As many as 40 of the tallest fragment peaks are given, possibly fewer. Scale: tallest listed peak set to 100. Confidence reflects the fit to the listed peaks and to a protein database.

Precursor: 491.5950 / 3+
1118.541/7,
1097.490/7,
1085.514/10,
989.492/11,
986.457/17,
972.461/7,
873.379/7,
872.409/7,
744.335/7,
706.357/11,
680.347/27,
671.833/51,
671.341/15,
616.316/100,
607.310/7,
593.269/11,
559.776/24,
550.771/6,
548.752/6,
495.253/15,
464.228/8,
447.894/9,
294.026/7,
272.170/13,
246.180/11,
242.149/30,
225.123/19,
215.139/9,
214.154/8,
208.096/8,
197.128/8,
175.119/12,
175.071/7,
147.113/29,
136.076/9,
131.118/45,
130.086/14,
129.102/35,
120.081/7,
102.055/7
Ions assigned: y1+ +K (147.113), y2+ +V (246.180), y8+ (989.492), y8++ (495.253), y9+ +E (1118.541), y9++ (559.776), y10++ +L (616.316), y11++ +Q (680.347), b2+ +LQ (242.149), y1-H2O+ (129.102), y1-NH3+ (130.086), y9-H2O++ (550.771), y10-H2O++ (607.310), y11-H2O++ (671.341), y11-NH3++ (671.833), b2-NH3+ (225.123), a2+ (214.154), immonium E (102.055)
Likeliest peptide: LQLESEREQNVK
Probability correct: 0.99
Next best: n/a
Modified residues: none; Elemental formula: C61H105N19O23; Mass error: +0.1 ppm; Matched intensity: 64%; Bonds covered: 6 of 11; Protein match: Transport and Golgi organization protein 1 homolog (Mia3, Q8BI84); Residues: 1315-1326; Organism: Mus musculus; Measured neutral mass: 1471.763 Da

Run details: Source organism: Mus musculus. The sample: genotype: wild type; material: intestine; extract: integral membrane fraction (carbonate-extracted); time: adult. The protease used was trypsin.